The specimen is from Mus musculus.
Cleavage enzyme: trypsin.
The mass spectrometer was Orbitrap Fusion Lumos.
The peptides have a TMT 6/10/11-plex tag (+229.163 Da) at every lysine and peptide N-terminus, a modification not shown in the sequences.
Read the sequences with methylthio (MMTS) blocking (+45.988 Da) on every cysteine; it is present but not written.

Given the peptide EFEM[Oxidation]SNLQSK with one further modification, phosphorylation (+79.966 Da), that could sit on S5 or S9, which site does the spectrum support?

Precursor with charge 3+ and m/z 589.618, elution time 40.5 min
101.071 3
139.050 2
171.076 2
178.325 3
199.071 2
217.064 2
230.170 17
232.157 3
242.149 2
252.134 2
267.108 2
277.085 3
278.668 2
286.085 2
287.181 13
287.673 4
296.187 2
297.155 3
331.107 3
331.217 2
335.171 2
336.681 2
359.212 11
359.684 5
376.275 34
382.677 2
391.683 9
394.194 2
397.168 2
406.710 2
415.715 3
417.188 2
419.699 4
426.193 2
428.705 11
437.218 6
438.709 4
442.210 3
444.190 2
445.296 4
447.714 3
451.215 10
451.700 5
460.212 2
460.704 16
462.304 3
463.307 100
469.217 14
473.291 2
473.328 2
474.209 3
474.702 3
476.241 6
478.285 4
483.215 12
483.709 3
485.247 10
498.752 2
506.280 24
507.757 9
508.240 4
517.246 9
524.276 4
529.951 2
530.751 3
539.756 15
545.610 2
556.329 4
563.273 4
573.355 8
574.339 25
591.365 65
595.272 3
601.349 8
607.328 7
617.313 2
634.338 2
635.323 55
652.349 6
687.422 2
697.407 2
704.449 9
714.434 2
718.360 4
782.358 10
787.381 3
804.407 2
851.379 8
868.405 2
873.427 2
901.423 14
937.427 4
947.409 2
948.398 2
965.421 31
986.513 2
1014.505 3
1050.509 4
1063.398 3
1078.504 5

S5 bears the modification, and the peptide is EFEM[Oxidation]S[Phospho]NLQSK. Putting the modification on S5 matches y2 at 463.307, y3 at 591.365 and y4 at 704.449; putting it on S9 does not.

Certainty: firm
Annotation: 376.28: y1, 463.31: y2, 232.16: y2(2+), 591.37: y3, 296.19: y3(2+), 704.45: y4, 359.21: b1, 506.28: b2, 635.32: b3, 782.36: b4, 1063.40: b6, 445.30: y2-H2O, 573.36: y3-H2O, 574.34: y3-NH3, 287.18: y3-H2O(2+), 287.67: y3-NH3(2+), 687.42: y4-NH3, 617.31: b3-H2O, 718.36: b4-CH4SO, 851.38: b5-H3PO4, 965.42: b6-H3PO4, 1078.50: b7-H3PO4, 331.22: a1, 478.29: a2, 607.33: a3, 242.15: int. LQ, 277.09: int. EM[Oxidation], 101.07: immonium Q, 230.17: cleaved tag